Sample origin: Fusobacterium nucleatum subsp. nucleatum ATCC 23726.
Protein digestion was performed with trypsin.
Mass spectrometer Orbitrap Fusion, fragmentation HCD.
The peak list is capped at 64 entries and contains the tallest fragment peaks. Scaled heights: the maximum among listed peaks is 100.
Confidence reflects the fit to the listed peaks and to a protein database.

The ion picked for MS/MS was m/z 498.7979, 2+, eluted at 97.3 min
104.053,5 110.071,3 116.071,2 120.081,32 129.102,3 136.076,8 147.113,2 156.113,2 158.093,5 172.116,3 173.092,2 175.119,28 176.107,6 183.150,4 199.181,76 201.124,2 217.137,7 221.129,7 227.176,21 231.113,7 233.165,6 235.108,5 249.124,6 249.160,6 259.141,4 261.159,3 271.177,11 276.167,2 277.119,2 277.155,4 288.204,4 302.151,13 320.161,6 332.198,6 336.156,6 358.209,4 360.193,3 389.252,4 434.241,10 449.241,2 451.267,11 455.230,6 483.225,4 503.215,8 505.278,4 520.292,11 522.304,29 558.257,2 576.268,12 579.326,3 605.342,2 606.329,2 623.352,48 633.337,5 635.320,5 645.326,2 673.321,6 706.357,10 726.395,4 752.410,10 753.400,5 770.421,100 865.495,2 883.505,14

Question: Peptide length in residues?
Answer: The peptide is 8 residues long.

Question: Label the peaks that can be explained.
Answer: y(1) +R at 175.119; y(2) +I at 288.204; y(3) +Y at 451.267; y(4) +A at 522.304; y(5) +T at 623.352; y(6) +F at 770.421; y(7) +L at 883.505; b(2) +LL at 227.176; y(1)-NH3 at 158.093; y(2)-NH3 at 271.177; y(3)-NH3 at 434.241; y(4)-NH3 at 505.278; y(5)-H2O at 605.342; y(5)-NH3 at 606.329; y(6)-H2O at 752.410; y(6)-NH3 at 753.400; y(7)-H2O at 865.495; a(2) at 199.181; internal TA at 173.092; internal FT-CO at 221.129; internal FT-H2O at 231.113; internal LF-CO at 233.165; internal AY at 235.108; internal FT at 249.124; internal YI-CO at 249.160; internal LF at 261.159; internal YI at 277.155; internal FTA-H2O at 302.151; internal FTA at 320.161; internal TAY at 336.156; internal TAYI at 449.241; internal FTAY at 483.225; F immonium at 120.081; Y immonium at 136.076

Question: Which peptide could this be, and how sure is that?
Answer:
  LLFTAYIR (prob. 0.99)

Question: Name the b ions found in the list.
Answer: b2.

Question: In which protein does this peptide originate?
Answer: Flavin reductase like domain-containing protein (HMPREF0397_0012, D5R9X7), residues 50 to 57.

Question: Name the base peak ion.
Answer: Identity of m/z 770.421: y(6) - the last 6 residues (FTAYIR), charge 1+.